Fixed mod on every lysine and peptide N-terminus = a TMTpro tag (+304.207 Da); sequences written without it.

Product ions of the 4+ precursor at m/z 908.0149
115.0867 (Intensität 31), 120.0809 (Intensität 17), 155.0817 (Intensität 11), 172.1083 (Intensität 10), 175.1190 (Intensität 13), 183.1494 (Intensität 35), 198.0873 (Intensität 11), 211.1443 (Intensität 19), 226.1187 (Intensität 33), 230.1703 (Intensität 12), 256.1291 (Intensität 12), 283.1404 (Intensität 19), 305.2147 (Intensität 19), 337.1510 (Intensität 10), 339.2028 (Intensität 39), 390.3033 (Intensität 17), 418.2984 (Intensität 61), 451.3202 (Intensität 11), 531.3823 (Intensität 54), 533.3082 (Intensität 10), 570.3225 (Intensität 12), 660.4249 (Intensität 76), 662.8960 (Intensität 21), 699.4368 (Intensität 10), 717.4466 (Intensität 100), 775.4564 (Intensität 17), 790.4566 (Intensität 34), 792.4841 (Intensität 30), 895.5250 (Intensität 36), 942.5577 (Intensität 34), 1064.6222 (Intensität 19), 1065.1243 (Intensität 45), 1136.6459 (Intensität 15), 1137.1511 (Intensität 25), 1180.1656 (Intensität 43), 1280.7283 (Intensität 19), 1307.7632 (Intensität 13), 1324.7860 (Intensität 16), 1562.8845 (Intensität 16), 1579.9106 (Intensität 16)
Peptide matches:
#1 ILEGPQQSLSGSPLQPIPASPPPQIPPGLRPR | very likely
Theoretical neutral mass: 3628.0425 Da; Precursor error: -3.3 ppm; Intensity explained: 87%; Bond coverage: 13 of 31; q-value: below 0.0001; Protein: DNA-directed RNA polymerase I subunit RPA34 (POLR1G, O15446); Organism: Homo sapiens; Observed mass: 3628.030 Da; Residues the ladder does not order: P5-Q6, Q7-L9, G11-S12, P13-Q15, P16-I17, P18-S20, P21-I25, P26-P31
Interpreted peaks:
115.0867 (Intensität 31) n/a, 120.0809 (Intensität 17) n/a, 155.0817 (Intensität 11) GP internal, 172.1083 (Intensität 10) n/a, 175.1190 (Intensität 13) y1, 183.1494 (Intensität 35) PL-28 internal, 198.0873 (Intensität 11) n/a, 211.1443 (Intensität 19) PL internal, 226.1187 (Intensität 33) PQ internal, 230.1703 (Intensität 12) n/a, 256.1291 (Intensität 12) PAS internal, 283.1404 (Intensität 19) GPQ internal, 305.2147 (Intensität 19) cleaved tag, 337.1510 (Intensität 10) n/a, 339.2028 (Intensität 39) PLQ internal, 390.3033 (Intensität 17) a1, 418.2984 (Intensität 61) b1, 451.3202 (Intensität 11) n/a, 531.3823 (Intensität 54) b2, 533.3082 (Intensität 10) PPPQI internal, 570.3225 (Intensität 12) n/a, 660.4249 (Intensität 76) b3, 662.8960 (Intensität 21) y12^2, 699.4368 (Intensität 10) b4-18, 717.4466 (Intensität 100) b4, 775.4564 (Intensität 17) y7-17, 790.4566 (Intensität 34) y15^2, 792.4841 (Intensität 30) y7, 895.5250 (Intensität 36) y17^2, 942.5577 (Intensität 34) b6, 1064.6222 (Intensität 19) y20^2, 1065.1243 (Intensität 45) y20^2 isotope, 1136.6459 (Intensität 15) y22^2, 1137.1511 (Intensität 25) y22^2 isotope, 1180.1656 (Intensität 43) y23^2, 1280.7283 (Intensität 19) n/a, 1307.7632 (Intensität 13) y12-17, 1324.7860 (Intensität 16) y12, 1562.8845 (Intensität 16) y15-17, 1579.9106 (Intensität 16) y15

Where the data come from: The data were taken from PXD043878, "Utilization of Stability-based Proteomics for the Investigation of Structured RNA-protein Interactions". Sample: Homo sapiens. Recorded for this sample: strain: LNCaP; material: nuclear lysate. The enzyme used for digestion was trypsin. The instrument in this experiment was Orbitrap Exploris 480; ions were fragmented by HCD.